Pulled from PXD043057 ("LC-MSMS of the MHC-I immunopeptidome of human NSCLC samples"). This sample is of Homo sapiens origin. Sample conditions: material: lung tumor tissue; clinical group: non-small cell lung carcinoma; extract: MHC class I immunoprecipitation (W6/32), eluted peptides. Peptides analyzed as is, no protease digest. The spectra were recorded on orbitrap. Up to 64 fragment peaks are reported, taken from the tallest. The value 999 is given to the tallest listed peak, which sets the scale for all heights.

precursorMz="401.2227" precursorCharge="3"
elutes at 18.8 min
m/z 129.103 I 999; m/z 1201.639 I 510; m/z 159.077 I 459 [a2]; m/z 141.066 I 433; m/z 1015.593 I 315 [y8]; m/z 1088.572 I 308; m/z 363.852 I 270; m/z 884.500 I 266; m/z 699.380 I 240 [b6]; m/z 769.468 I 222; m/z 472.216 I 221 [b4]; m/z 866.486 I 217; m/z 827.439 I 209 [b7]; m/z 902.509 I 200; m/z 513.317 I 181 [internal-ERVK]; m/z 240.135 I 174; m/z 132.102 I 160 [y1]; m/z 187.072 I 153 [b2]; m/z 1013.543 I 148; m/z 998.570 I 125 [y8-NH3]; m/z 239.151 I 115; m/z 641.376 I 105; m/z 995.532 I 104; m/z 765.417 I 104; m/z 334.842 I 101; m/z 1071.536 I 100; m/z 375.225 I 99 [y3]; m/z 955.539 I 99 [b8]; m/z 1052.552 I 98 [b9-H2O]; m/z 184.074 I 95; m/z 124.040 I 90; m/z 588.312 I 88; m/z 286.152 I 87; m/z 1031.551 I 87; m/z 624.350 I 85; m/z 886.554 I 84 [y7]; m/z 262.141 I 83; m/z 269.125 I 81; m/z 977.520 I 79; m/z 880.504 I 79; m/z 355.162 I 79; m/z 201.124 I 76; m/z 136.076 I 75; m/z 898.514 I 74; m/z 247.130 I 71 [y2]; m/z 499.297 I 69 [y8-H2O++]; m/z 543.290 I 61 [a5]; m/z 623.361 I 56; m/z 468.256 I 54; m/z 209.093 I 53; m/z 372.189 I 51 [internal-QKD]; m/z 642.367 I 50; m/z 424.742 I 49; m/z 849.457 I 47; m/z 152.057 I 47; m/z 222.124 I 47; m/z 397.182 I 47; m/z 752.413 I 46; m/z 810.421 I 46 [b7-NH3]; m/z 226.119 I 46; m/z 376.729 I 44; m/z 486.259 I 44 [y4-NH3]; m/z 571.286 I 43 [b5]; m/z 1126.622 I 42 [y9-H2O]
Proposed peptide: GEERVKQKDL
Match probability: 99%
Other possibilities: n/a
Mods: none; Formula: C50H88N16O18; Calculated mass: 1200.6463 Da; Precursor error: +0.0 ppm; Explained intensity: 32%; Bonds covered: 8 of 9; From protein: Filamin-A (FLNA, P21333); Species: Homo sapiens; Order taken from the database: G1-E2